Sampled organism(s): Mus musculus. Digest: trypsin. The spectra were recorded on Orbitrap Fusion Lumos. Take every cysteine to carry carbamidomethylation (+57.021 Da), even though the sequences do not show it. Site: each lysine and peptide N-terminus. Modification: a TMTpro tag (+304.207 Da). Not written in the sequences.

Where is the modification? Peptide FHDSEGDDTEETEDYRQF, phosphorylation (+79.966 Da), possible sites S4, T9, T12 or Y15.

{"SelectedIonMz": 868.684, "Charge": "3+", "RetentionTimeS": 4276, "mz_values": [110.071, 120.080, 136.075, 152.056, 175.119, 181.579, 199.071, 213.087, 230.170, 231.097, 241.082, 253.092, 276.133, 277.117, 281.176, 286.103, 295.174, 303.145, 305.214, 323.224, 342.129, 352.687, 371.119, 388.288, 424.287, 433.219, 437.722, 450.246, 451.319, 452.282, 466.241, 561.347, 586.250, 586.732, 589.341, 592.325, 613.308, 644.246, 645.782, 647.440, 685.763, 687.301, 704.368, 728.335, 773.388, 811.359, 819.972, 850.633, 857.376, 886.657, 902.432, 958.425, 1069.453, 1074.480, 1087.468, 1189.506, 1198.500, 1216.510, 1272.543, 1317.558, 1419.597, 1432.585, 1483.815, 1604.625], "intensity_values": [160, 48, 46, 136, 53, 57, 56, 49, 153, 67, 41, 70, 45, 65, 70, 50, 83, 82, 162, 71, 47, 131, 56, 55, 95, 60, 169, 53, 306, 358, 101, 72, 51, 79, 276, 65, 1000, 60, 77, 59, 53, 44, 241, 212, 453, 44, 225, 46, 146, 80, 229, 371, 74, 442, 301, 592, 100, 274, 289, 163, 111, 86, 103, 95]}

S4 is the modified position, so the peptide reads FHDS(ph)EGDDTEETEDYRQF. It is S4, and not T9, that fits y10 at 1317.558, y11 at 1432.585 and y13 at 1604.625. Fits S4, not T12: y7 at 958.425, y8 at 1087.468 and y9 at 1216.510. Placement on S4 fits y4 at 613.308, y7 at 958.425 and y8 at 1087.468; placement on Y15 does not.

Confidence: 0.99
Ion assignments:
613.308,y4
1189.506,b8-H3PO4
773.388,b4-H3PO4
1074.480,b7-H3PO4
958.425,y7
452.282,b1
1087.468,y8
589.341,b2
1216.510,y9
704.368,b3
902.432,b5-H3PO4
728.335,y5
1317.558,y10
305.214,whole tag
110.071,H immonium
857.376,y6
352.687,b3^2
1419.597,b10-H3PO4
1198.500,y9-H2O
424.287,a1
1604.625,y13
1432.585,y11
295.174,b2^2
586.732,b7^2
645.782,b9-H3PO4^2
1069.453,y8-H2O
561.347,a2
253.092,internal HD
231.097,internal TE
277.117,y2-NH3
644.246,b8^2
433.219,y3-NH3
685.763,b9-H2O^2
450.246,y3
213.087,internal TE-H2O
120.080,F immonium
136.075,Y immonium
276.133,y2-H2O